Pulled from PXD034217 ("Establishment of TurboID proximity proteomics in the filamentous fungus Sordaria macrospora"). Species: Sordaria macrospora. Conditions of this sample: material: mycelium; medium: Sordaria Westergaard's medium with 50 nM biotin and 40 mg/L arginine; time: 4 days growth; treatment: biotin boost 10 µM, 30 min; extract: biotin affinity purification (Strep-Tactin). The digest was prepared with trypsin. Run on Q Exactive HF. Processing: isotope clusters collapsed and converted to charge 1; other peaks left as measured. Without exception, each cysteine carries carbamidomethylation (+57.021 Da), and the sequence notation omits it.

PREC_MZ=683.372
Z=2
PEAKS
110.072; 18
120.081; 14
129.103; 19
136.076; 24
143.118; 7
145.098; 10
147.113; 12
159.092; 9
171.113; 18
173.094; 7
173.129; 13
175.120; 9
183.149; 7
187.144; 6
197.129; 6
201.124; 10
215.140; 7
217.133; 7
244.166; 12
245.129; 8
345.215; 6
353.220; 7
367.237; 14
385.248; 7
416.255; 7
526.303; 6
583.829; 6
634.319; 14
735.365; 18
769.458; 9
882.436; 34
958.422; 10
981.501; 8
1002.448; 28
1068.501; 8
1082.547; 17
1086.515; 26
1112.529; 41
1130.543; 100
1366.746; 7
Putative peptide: VAITVFTGTGNTGK
Posterior probability: 0.99
Modified residues: none | Formula: C60H100N16O20 | Matched intensity: 31% | Backbone bonds with an ion: 7 of 13 | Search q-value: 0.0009 | From protein: Epoxide hydrolase N-terminal domain-containing protein (SMACR_06535, A0A8S8ZZL2) | Position in protein: 399-412 | Protein's organism: Sordaria macrospora | Residues whose order the peaks leave open: V1-A2, G8-G13
Peak annotations: y1 (147.113); y7 (634.319); y8 (735.365); y9 (882.436); y10 (981.501); y11 (1082.547); b2 (171.113); b4 (385.248); y1-H2O (129.103); b4-H2O (367.237); a2 (143.118); Imm-F (120.081)